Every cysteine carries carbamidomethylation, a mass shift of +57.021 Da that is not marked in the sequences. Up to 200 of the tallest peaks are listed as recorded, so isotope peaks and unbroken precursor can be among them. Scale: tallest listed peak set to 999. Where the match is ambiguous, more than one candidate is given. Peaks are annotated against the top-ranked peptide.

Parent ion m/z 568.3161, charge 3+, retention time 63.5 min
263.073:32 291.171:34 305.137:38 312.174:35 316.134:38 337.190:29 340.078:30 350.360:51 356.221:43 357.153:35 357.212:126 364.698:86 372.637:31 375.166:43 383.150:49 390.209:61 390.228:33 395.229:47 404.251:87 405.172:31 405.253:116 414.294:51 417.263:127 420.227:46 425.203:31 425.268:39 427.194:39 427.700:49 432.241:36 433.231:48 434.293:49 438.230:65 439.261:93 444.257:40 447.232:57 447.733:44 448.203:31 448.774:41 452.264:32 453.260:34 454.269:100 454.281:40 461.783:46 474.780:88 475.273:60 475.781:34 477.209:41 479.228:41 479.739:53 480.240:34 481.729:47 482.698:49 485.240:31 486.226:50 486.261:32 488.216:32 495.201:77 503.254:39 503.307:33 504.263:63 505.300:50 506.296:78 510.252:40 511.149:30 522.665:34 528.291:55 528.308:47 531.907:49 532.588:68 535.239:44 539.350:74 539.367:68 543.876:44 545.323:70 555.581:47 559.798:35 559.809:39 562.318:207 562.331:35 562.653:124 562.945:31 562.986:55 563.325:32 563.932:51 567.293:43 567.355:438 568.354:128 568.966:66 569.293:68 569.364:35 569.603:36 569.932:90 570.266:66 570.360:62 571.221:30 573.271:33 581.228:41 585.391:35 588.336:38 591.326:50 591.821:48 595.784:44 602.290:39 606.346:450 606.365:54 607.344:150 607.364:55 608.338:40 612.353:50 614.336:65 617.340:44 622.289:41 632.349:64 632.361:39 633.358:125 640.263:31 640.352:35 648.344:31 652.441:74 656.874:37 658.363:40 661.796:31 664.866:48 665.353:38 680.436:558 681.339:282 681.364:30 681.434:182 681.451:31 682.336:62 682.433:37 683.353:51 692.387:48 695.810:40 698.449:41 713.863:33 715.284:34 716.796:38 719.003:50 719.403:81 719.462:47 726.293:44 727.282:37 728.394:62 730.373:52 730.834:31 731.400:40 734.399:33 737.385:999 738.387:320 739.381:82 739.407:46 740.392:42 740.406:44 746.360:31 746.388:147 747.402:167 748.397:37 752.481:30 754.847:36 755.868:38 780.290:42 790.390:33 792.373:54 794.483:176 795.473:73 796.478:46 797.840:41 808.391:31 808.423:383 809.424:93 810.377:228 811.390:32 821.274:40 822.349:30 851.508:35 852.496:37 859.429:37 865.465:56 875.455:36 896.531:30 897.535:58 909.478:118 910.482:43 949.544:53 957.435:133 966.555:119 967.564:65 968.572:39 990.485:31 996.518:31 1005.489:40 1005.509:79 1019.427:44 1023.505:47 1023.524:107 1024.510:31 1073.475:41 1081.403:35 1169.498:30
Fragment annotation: 291.171 (y_3) | 357.212 (b_3) | 404.251 (y_4) | 439.261 (b_8-H2O^2) | 454.269 (b_4) | 474.780 (b_9-H2O^2) | 475.273 (b_9-NH3^2) | 503.254 (y_10-H2O^2) | 505.300 (y_5) | 559.798 (y_11-H2O^2) | 562.318 (precursor-H2O^3) | 562.653 (precursor-H2O^3 13C) | 562.986 (precursor-H2O^3 13C2) | 563.325 (precursor-H2O^3 13C3) | 588.336 (y_6-H2O) | 591.326 (b_11-NH3^2) | 606.346 (y_6) | 607.344 (y_6 13C) | 652.441 (a_6) | 664.866 (y_13-H2O^2) | 665.353 (y_13-NH3^2) | 680.436 (b_6) | 681.434 (b_6 13C) | 682.433 (b_6 13C2) | 737.385 (y_7) | 738.387 (y_7 13C) | 794.483 (b_7) | 808.423 (y_8) | 809.424 (y_8 13C) | 909.478 (y_9) | 910.482 (y_9 13C) | 949.544 (b_9-NH3) | 966.555 (b_9) | 967.564 (b_9 13C) | 968.572 (b_9 13C2) | 1005.509 (y_10-H2O) | 1023.505 (y_10) | 1024.510 (y_10 13C)
Proposed peptides:
1) KLDPLINTAMTTLGSK (99%)
Modifications: none
Molecular formula: C74H131N19O24S
Matched intensity: 38%
Cleavages seen: 10 of 15
Neutral mass: 1701.926 Da

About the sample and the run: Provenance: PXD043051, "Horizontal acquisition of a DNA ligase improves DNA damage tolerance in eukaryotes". Origin (species): Adineta vaga. Digestion: trypsin. For these measurements the instrument was timsTOF Pro.